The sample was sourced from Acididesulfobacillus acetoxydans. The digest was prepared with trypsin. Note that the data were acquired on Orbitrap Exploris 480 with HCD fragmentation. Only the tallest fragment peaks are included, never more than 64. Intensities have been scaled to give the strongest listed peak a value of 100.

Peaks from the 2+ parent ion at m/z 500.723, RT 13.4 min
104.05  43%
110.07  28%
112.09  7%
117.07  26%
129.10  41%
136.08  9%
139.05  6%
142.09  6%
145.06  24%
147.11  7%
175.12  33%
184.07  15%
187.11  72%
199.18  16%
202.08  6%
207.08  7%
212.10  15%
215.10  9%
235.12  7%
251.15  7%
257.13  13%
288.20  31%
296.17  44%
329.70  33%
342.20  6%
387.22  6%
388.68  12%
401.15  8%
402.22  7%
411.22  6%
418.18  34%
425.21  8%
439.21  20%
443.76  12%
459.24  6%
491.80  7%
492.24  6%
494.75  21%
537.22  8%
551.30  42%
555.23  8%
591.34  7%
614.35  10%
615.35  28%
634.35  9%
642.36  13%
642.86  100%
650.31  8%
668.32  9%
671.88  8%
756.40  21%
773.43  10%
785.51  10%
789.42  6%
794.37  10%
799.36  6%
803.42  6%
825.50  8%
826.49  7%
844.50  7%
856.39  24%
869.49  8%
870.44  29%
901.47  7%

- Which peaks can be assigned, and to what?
  y_2+	207.08
y_4+	418.18
y_5+	555.23
y_6+	668.32
y_7+	799.36
y_8+	856.39
b_2+	145.06
b_3+	202.08
b_8+	794.37
y_4-NH3+	401.15
b_3-H2O+	184.07
b_8-H2O++	388.68
a_2+	117.07
internal GMIH	439.21
immonium M	104.05
immonium H	110.07

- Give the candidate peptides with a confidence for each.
  #1 GSGMIHPNMG, firm

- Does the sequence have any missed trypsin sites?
  Zero.